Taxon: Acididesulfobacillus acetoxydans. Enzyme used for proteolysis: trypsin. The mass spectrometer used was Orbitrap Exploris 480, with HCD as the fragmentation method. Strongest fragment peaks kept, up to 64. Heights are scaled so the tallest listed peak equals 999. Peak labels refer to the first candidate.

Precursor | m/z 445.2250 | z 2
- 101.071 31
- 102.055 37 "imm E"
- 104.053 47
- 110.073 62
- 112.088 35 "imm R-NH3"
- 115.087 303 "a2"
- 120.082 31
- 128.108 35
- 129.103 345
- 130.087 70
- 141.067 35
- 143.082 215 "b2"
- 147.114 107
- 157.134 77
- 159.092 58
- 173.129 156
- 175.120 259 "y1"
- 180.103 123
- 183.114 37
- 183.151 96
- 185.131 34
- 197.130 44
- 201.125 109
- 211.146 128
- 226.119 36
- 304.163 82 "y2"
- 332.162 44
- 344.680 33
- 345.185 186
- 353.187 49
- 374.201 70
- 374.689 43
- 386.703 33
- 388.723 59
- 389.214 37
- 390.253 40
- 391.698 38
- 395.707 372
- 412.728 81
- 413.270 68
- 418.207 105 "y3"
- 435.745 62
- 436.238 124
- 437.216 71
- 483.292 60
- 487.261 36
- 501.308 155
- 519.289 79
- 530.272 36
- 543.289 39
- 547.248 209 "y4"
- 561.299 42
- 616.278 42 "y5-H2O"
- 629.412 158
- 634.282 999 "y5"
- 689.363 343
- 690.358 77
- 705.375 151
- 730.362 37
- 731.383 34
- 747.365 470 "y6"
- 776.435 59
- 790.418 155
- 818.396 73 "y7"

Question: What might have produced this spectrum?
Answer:
1. AALSENER 99%